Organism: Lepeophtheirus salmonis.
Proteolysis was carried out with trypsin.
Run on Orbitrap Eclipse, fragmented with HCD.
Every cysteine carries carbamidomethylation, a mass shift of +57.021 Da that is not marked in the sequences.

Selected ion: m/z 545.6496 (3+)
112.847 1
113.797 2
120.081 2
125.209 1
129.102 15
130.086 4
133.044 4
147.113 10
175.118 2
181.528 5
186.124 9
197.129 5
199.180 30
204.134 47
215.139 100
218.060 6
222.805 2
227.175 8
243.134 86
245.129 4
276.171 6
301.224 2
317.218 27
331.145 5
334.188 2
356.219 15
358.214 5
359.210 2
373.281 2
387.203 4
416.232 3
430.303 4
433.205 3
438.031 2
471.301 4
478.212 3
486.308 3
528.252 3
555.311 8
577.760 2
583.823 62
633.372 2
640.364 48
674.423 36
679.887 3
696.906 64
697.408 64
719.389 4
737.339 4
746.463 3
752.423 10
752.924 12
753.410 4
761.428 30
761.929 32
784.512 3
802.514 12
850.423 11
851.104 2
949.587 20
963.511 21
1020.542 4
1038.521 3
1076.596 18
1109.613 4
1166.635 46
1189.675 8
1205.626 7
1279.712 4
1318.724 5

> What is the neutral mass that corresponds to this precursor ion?
First m/z − 1.00728, then × 3: 1633.927 Da.

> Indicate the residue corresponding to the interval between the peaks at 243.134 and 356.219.
The distance between the peaks is 113.085, which fits the residue mass of leucine or isoleucine (L/I), 113.084.

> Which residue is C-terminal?
Lysine, written K.

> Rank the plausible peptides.
LELIGCFKPFIIGK (firm)

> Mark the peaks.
{"immonium F": 120.081, "y1-18": 129.102, "y1-17": 130.086, "immonium C(cam)": 133.044, "y1": 147.113, "y2-18": 186.124, "internal LI-28": 199.180, "y2": 204.134, "a2": 215.139, "internal GC": 218.060, "internal LI": 227.175, "b2": 243.134, "internal PF": 245.129, "internal FK": 276.171, "y3": 317.218, "internal IGC": 331.145, "b3": 356.219, "internal PFI": 358.214, "y4": 430.303, "internal IGCF": 478.212, "internal KPFI": 486.308, "y9^2+": 555.311, "y10^2+": 583.823, "y11^2+": 640.364, "y6": 674.423, "y12^2+": 696.906, "y12^2+ 13C": 697.408, "y13-18^2+": 752.423, "y13-18^2+ 13C": 752.924, "y13^2+": 761.428, "y13^2+ 13C": 761.929, "y7": 802.514, "y8": 949.587, "y9": 1109.613, "y10": 1166.635, "b10": 1205.626, "y11": 1279.712, "b11": 1318.724}

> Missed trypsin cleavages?
None present.

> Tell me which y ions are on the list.
y1, y2, y3, y4, y6, y7, y8, y9, y10, y11, y12 and y13.

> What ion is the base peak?
The signal at m/z 215.139 is annotated a2: the first 2 residues (LE), charge 1+, minus CO.

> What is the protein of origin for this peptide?
(salmon louse) hypothetical protein (LSAA_262, A0A817FCE1), residues 2228 to 2241; the same sequence is also encoded elsewhere (other genes: 1).